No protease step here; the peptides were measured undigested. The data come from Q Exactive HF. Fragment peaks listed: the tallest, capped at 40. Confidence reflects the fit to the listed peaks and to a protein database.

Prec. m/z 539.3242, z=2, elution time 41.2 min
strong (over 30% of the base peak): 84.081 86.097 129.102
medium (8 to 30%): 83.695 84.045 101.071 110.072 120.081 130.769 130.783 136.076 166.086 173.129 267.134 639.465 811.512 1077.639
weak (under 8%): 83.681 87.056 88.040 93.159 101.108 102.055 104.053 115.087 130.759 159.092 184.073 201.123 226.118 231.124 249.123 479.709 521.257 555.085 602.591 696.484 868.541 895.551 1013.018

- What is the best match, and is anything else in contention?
  KRKIIGDTF - very high

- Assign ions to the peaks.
  84.081 is imm K-17, 86.097 is imm L/I, 88.040 is imm D, 101.108 is a1, 120.081 is imm F, 166.086 is y1, 249.123 is y2-18, 267.134 is y2, 639.465 is b5, 696.484 is b6, 811.512 is b7, 1077.639 is parent

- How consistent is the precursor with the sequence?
  The m/z should be 539.3244 in theory, so the error is -0.4 ppm.

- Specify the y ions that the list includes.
  y1 and y2.